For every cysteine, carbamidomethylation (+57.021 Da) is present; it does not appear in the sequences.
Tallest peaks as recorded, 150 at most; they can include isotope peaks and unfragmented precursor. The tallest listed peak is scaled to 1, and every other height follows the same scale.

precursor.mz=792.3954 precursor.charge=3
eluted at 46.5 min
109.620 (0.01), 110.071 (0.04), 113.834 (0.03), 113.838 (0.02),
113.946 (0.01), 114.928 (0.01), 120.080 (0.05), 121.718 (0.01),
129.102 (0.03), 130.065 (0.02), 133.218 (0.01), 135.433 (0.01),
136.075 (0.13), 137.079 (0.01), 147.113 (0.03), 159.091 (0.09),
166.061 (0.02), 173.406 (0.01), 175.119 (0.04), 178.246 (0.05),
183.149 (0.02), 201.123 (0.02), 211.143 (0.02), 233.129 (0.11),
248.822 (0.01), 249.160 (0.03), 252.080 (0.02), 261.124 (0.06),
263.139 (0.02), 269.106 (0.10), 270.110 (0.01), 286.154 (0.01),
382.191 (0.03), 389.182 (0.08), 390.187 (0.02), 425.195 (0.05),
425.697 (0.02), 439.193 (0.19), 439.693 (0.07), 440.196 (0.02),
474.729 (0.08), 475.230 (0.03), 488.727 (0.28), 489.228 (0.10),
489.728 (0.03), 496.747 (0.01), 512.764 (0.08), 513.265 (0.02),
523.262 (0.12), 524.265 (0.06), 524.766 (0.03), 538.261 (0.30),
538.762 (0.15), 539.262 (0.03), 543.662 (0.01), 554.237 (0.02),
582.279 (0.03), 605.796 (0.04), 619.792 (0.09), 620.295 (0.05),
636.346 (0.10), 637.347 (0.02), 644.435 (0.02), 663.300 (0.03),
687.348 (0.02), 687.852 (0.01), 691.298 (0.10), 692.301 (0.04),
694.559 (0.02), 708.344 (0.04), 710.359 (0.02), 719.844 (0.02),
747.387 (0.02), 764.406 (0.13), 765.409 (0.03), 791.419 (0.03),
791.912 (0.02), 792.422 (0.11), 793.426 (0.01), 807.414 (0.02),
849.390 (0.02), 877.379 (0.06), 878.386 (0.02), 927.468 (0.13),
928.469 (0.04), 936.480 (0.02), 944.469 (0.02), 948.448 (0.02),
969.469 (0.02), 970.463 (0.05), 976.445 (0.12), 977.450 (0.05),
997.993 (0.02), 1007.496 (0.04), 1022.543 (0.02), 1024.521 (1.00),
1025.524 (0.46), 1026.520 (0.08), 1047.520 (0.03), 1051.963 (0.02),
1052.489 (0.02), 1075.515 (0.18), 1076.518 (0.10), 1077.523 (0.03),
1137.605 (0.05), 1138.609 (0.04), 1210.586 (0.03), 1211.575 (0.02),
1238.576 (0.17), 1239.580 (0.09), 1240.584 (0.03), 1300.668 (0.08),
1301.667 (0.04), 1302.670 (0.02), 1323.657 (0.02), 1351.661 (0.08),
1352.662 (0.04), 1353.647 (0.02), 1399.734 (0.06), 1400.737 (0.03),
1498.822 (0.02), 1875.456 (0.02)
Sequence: MHIGDHWVVYIPYQLGYGAR
Assignment confidence: 99%
Modifications: none; Theoretical neutral mass: 2374.1681 Da; Mass error: -1.6 ppm; Measured neutral mass: 2374.164 Da; Stretches of unproven order: M1-H2, G4-D5, G16-A19
Labelled peaks:
m/z 110.071: imm. H
m/z 136.075: imm. Y
m/z 137.079: imm. Y 13C
m/z 159.091: imm. W
m/z 175.119: y1
m/z 183.149: IP-CO internal
m/z 211.143: IP internal
m/z 233.129: PY-CO internal
m/z 261.124: PY internal
m/z 263.139: VY internal
m/z 269.106: b2
m/z 270.110: b2 13C
m/z 286.154: y3-NH3
m/z 382.191: b3
m/z 389.182: PYQ internal
m/z 390.187: PYQ internal 13C
m/z 439.193: b7^2
m/z 439.693: b7^2 13C
m/z 440.196: b7^2 13C2
m/z 488.727: b8^2
m/z 489.228: b8^2 13C
m/z 489.728: b8^2 13C2
m/z 512.764: y9^2
m/z 513.265: y9^2 13C
m/z 523.262: y5
m/z 524.265: y5 13C
m/z 538.261: b9^2
m/z 538.762: b9^2 13C
m/z 539.262: b9^2 13C2
m/z 554.237: b5
m/z 619.792: b10^2
m/z 620.295: b10^2 13C
m/z 636.346: y6
m/z 637.347: y6 13C
m/z 663.300: a6
m/z 691.298: b6
m/z 692.301: b6 13C
m/z 764.406: y7
m/z 765.409: y7 13C
m/z 877.379: b7
m/z 878.386: b7 13C
m/z 927.468: y8
m/z 928.469: y8 13C
m/z 948.448: a8
m/z 976.445: b8
m/z 977.450: b8 13C
m/z 1007.496: y9-NH3
m/z 1024.521: y9
m/z 1025.524: y9 13C
m/z 1026.520: y9 13C2
m/z 1047.520: a9
m/z 1075.515: b9
m/z 1076.518: b9 13C
m/z 1077.523: b9 13C2
m/z 1137.605: y10
m/z 1138.609: y10 13C
m/z 1210.586: a10
m/z 1238.576: b10
m/z 1239.580: b10 13C
m/z 1240.584: b10 13C2
m/z 1300.668: y11
m/z 1301.667: y11 13C
m/z 1302.670: y11 13C2
m/z 1351.661: b11
m/z 1352.662: b11 13C
m/z 1399.734: y12
m/z 1400.737: y12 13C

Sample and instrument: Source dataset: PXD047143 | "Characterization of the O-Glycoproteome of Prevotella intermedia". The biological source of the sample is Prevotella intermedia ATCC 25611 = DSM 20706. Sample conditions: strain: ATCC 25611. The proteins underwent trypsin digestion. Instrument used: Orbitrap Fusion Lumos. Fragmentation used: HCD.